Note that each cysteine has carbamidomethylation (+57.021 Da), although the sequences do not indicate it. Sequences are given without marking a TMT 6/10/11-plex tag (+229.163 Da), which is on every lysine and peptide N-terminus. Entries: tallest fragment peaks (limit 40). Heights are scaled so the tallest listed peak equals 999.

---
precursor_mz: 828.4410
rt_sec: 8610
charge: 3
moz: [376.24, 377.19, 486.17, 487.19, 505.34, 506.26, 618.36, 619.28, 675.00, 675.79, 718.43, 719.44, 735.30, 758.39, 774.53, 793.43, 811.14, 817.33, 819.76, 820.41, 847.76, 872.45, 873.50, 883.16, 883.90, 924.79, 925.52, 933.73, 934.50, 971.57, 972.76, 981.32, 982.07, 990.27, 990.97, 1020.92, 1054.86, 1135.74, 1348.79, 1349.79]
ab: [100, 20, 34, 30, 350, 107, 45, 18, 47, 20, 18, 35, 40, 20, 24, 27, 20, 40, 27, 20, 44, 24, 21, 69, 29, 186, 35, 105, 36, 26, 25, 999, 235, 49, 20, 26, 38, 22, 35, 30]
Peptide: ANVVCVVYDVSEEATIEK
Confidence in the match: 0.90
Mods: only the fixed ones
Chemical formula: C103[13C]8H181N23[15N]2O36S
Precursor mass error: -0.8 ppm
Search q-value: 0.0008
Source protein: Mitochondrial Rho GTPase 2 (RHOT2, Q8IXI1)
Location: 75-92
Organism: Homo sapiens
Marked peaks:
* 376.24 = y1
* 377.19 = y1 M+1
* 505.34 = y2
* 506.26 = y2 M+1
* 618.36 = y3
* 619.28 = y3 M+1
* 675.00 = b10^2
* 719.44 = y4
* 872.45 = b6
* 883.16 = b14^2
* 924.79 = b15-18^2
* 933.73 = b15^2
* 971.57 = b7
* 981.32 = b16-18^2
* 1135.74 = y8
* 1348.79 = b10

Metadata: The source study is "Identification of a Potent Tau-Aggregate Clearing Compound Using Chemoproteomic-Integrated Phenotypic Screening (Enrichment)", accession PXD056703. Sampled organism(s): Homo sapiens. Sample details: strain: SH-SY5Y; material: cell lysate; extract: streptavidin enrichment of probe-labelled proteins. Protein cleavage by trypsin. How were the spectra acquired? On Orbitrap Fusion Lumos, using CID. Low-resolution MS/MS; allow 0.5 m/z on fragment masses.